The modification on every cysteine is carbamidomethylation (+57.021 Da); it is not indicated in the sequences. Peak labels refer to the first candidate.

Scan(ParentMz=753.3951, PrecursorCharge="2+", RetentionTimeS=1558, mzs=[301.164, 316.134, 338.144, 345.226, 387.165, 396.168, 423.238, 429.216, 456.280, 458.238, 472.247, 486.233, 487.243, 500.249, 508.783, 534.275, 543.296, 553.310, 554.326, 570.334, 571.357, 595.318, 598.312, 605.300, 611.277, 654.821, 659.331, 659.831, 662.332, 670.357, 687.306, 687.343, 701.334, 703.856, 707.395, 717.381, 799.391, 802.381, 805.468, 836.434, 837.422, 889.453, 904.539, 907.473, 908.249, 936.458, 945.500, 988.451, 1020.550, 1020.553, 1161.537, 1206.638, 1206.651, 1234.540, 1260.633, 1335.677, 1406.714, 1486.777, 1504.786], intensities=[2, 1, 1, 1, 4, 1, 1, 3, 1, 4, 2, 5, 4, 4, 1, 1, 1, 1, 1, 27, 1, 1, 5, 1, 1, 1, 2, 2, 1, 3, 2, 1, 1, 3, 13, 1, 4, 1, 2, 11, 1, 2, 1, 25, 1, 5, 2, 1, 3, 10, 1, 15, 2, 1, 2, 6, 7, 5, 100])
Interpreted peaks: 345.23 (y3); 570.33 (y5); 707.40 (y6); 836.43 (y7); 907.47 (y8); 1020.55 (y9); 1206.64 (y10); 1335.68 (y11); 1406.71 (y12); 703.86 (y12^2); 486.23 (b4); 670.36 (b6); 799.39 (b7); 936.46 (b8); 1260.63 (b11); 553.31 (y5-17); 889.45 (y8-18); 595.32 (y10-17^2); 659.33 (y11-18^2); 659.83 (y11-17^2); 458.24 (a4); 338.14 (int. AEH); 387.17 (int. AEW); 500.25 (int. AEWL)
Plausible peptides:
1. VAEWLAEHPQVAR (99%)
Modifications: none; Formula: C68H104N20O19; Calculated mass: 1504.7787 Da; Mass error: -2.0 ppm; Intensity explained: 50%; Bonds covered: 10 of 12; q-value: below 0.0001; Protein's organism: Escherichia coli

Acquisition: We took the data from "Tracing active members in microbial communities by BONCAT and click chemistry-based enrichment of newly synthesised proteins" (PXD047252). The study's record names Saccharomyces cerevisiae and Escherichia coli str. K-12 substr. W3110. Sample details: extract: newly synthesised protein eluate (amino acid-blocked streptavidin beads). Enzyme used for proteolysis: trypsin. Measured on Bruker Daltonics timsTOF series.